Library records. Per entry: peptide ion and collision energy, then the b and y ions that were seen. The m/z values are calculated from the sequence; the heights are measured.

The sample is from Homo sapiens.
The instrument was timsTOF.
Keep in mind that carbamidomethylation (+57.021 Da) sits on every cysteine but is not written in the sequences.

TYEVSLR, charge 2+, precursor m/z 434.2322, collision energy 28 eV
265.118 = 11 <b_2>; 288.203 = 10 <y_2>; 375.235 = 16 <y_3>; 394.161 = 15 <b_3>; 474.303 = 57 <y_4>
603.346 = 100 <y_5>; 766.409 = 14 <y_6>

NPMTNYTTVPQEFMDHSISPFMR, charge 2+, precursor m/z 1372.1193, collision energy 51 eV
558.234 = 96 <b_5>; 822.345 = 63 <b_7>; 837.429 = 59 <y_7>; 923.393 = 88 <b_8>; 1022.461 = 100 <b_9>

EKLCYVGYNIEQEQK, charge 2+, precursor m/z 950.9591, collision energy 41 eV
275.171 = 61 <y_2>; 371.229 = 84 <b_3>; 404.214 = 38 <y_3>; 661.315 = 78 <y_5>; 793.391 = 43 <b_6>
888.442 = 61 <y_7>; 1013.476 = 61 <b_8>; 1051.505 = 78 <y_8>; 1108.527 = 46 <y_9>; 1207.595 = 49 <y_10>
1530.689 = 40 <y_12>; 1626.747 = 100 <b_13>

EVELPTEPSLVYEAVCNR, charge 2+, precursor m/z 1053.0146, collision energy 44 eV
358.161 = 86 <b_3>; 449.193 = 90 <y_3>; 471.245 = 100 <b_4>; 548.261 = 49 <y_4>; 619.298 = 36 <y_5>
669.345 = 80 <b_6>; 748.341 = 90 <y_6>; 798.388 = 88 <b_7>; 911.404 = 81 <y_7>; 1010.472 = 69 <y_8>
1095.557 = 33 <b_10>; 1123.556 = 41 <y_9>; 1194.625 = 42 <b_11>; 1307.641 = 37 <y_11>; 1537.732 = 68 <y_13>
1634.784 = 61 <y_14>

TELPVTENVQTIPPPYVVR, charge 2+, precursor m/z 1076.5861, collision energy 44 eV
441.234 = 31 <b_4>; 536.319 = 25 <y_4>; 540.303 = 39 <b_5>; 633.372 = 24 <y_5>; 641.350 = 24 <b_6>
730.425 = 21 <y_6>; 770.393 = 27 <b_7>; 827.477 = 100 <y_7>; 884.436 = 24 <b_8>; 940.561 = 23 <y_8>
983.504 = 25 <b_9>; 1041.609 = 27 <y_9>; 1111.563 = 21 <b_10>; 1169.668 = 38 <y_10>; 1212.611 = 31 <b_11>
1325.695 = 42 <b_12>; 1382.779 = 26 <y_12>; 1422.747 = 22 <b_13>; 1612.869 = 19 <y_14>; 1616.853 = 16 <b_15>

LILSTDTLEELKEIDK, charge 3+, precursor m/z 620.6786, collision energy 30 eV
262.140 = 26 <y_2>; 375.224 = 15 <y_3>; 504.266 = 35 <y_4>; 609.335 = 42 <y_10(2+)>; 632.361 = 18 <y_5>
717.372 = 42 <y_12(2+)>; 745.445 = 18 <y_6>; 760.888 = 74 <y_13(2+)>; 817.430 = 100 <y_14(2+)>; 873.972 = 27 <y_15(2+)>
874.488 = 17 <y_7>; 1003.531 = 19 <y_8>; 1116.615 = 21 <y_9>

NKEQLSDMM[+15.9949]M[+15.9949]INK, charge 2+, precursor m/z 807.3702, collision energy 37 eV
261.156 = 70 <y_2>; 613.330 = 54 <b_5>; 700.362 = 27 <b_6>; 799.351 = 100 <y_6>; 914.378 = 25 <y_7>
1001.410 = 63 <y_8>; 1114.494 = 35 <y_9>; 1240.501 = 45 <b_10>; 1353.585 = 60 <b_11>; 1371.595 = 28 <y_11>

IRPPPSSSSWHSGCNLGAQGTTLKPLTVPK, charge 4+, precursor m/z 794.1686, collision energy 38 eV
244.166 = 84 <y_2>; 270.192 = 69 <b_2>; 498.826 = 69 <y_9(2+)>; 548.283 = 100 <b_10(2+)>; 577.861 = 76 <y_11(2+)>
616.812 = 79 <b_11(2+)>; 654.419 = 48 <y_6>; 660.328 = 66 <b_12(2+)>; 677.409 = 55 <y_13(2+)>; 688.839 = 79 <b_13(2+)>
705.919 = 66 <y_14(2+)>; 782.513 = 43 <y_7>; 882.418 = 55 <b_16(2+)>; 895.598 = 66 <y_8>; 909.479 = 59 <b_9>
928.009 = 24 <y_18(2+)>; 946.447 = 84 <b_18(2+)>; 971.525 = 74 <y_19(2+)>; 1040.054 = 76 <y_20(2+)>; 1089.511 = 64 <b_21(2+)>
1095.558 = 22 <b_10>; 1140.035 = 55 <b_22(2+)>; 1154.714 = 71 <y_11>; 1196.577 = 35 <b_23(2+)>; 1260.624 = 31 <b_24(2+)>
1282.773 = 25 <y_12>; 1416.217 = 22 <b_27(2+)>

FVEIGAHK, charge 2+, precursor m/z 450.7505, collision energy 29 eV
284.172 = 100 <y_2>; 355.209 = 54 <y_3>; 412.230 = 36 <y_4>; 525.314 = 83 <y_5>; 617.329 = 73 <b_6>
654.357 = 65 <y_6>; 753.425 = 59 <y_7>; 754.388 = 17 <b_7>

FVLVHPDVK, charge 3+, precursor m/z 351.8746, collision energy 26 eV
246.181 = 100 <y_2>; 361.208 = 90 <y_3>; 458.261 = 93 <y_4>; 595.320 = 34 <y_5>; 694.388 = 56 <y_6>